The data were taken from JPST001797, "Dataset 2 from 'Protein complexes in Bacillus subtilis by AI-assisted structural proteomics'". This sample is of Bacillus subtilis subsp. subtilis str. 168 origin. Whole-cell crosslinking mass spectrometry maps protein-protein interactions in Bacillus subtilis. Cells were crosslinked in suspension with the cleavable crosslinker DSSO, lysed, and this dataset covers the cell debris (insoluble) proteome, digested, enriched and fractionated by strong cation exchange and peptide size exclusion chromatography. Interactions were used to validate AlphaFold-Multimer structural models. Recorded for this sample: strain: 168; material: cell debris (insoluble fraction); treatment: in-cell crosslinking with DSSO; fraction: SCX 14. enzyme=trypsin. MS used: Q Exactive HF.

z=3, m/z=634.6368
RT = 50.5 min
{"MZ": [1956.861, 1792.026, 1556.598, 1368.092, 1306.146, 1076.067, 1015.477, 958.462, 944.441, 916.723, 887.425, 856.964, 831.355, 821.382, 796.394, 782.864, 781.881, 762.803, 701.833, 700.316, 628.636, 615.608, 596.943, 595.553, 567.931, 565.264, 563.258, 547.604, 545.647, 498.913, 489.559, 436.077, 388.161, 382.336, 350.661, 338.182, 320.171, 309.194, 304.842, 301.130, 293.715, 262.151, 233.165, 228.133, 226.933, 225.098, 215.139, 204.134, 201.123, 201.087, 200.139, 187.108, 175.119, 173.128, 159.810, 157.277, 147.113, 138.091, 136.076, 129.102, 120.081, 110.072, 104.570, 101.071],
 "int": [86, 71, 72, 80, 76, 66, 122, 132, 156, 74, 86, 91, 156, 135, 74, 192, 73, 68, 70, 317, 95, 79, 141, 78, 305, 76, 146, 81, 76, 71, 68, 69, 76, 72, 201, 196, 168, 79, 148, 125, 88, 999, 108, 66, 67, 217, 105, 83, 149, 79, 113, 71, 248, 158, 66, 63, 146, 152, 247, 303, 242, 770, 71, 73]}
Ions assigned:
  175.119 y(1)
  262.151 y(2)
  563.258 y(4)
  700.316 y(5)
  350.661 y(5)²⁺
  831.355 y(6)
  944.441 y(7)
  1015.477 y(8)
  782.864 y(13)²⁺
  567.931 y(14)³⁺
  596.943 y(15)³⁺
  201.123 b(2)
  338.182 b(3)
  887.425 b(8)
  958.462 b(9)
  320.171 b(3)-H2O
  173.128 a(2)
  628.636 prec-H2O³⁺
  201.087 int. EA
  225.098 int. SH
  301.130 int. HY
  388.161 int. SHY
  110.072 imm H
  136.076 imm Y
ID: ISHYSEAVALMHWDSR (prob. 99%)
Modified residues: none; Chemical formula: C84H124N24O25S; Calculated monoisotopic mass: 1900.8890 Da; Mass error: -0.2 ppm; Cleavages seen: 10 of 15; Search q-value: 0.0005; Taxon: Bacillus subtilis; Order taken from the database: Y4-V8, W13-D14